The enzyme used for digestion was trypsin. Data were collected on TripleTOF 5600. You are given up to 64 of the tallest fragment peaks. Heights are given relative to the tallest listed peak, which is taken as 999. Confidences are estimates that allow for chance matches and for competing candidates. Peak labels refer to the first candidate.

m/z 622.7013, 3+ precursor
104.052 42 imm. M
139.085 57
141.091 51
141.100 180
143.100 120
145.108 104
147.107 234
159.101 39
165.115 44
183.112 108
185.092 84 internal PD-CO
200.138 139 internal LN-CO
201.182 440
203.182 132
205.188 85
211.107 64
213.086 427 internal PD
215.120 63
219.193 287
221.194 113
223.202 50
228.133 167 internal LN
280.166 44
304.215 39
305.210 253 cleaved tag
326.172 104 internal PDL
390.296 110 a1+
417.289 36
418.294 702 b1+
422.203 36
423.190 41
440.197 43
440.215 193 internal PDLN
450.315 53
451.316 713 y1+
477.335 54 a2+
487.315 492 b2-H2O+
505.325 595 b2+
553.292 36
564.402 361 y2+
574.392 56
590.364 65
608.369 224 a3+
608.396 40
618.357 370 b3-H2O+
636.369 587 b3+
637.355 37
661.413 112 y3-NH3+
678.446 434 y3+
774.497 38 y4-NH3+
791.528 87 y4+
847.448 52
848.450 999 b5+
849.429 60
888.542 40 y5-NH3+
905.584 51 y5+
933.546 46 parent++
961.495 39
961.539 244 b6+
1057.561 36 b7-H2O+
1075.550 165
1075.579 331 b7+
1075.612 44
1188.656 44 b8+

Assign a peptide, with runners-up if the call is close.
[iTRAQ8plex]-ISMPDLNLNLK[iTRAQ8plex], secure

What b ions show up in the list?
b1, b2, b3, b5, b6, b7 and b8.

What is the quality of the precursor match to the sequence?
The m/z calculates to 622.7041, so the error is -4.6 ppm.

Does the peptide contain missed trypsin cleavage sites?
It has none.

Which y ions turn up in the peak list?
y1, y2, y3, y4 and y5.